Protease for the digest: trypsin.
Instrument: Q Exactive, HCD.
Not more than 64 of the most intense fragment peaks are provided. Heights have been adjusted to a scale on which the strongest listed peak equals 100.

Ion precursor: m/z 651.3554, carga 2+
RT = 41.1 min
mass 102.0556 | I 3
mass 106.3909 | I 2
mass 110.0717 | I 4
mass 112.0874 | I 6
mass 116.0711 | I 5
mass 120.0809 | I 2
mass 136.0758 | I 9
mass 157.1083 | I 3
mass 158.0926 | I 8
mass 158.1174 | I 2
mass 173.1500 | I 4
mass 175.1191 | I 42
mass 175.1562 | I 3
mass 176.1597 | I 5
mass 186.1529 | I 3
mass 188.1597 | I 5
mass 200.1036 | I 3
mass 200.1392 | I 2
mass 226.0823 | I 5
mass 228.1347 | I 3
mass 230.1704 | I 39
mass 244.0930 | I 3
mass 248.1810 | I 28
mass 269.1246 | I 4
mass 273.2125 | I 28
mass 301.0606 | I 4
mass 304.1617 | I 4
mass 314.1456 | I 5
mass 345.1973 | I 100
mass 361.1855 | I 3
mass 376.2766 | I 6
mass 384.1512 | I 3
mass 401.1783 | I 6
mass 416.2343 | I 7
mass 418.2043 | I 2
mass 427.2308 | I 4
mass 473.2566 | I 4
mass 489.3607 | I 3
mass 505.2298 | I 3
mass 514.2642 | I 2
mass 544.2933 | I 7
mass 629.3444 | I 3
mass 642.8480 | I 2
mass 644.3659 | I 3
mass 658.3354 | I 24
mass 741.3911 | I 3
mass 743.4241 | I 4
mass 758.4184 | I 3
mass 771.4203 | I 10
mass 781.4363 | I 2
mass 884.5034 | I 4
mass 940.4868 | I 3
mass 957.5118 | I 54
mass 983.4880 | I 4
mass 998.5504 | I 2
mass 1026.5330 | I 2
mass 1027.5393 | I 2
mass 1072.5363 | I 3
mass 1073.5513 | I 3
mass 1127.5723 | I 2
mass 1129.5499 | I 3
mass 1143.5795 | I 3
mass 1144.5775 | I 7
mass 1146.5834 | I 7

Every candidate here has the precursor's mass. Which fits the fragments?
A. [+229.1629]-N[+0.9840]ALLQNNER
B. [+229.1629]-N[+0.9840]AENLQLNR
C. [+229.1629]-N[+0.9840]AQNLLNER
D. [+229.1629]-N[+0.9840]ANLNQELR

Candidate C: [+229.1629]-N[+0.9840]AQNLLNER.

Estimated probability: 99%
Annotation: 102.0556: Imm-E, 112.0874: Imm-R-NH3, 157.1083: y1-H2O, 158.0926: y1-NH3, 175.1191: y1, 200.1036: internal-AQ, 200.1392: internal-NL-CO, 226.0823: internal-NE-H2O, 228.1347: internal-NL, 230.1704: tag ion, 244.0930: internal-NE, 304.1617: y2, 314.1456: internal-AQN, 345.1973: b1, 401.1783: y3-NH3, 416.2343: b2, 418.2043: y3, 427.2308: internal-AQNL, 514.2642: y4-NH3, 544.2933: b3, 658.3354: b4, 741.3911: y6-NH3, 743.4241: a5, 758.4184: y6, 771.4203: b5, 884.5034: b6, 940.4868: y8-NH3, 957.5118: y8, 998.5504: b7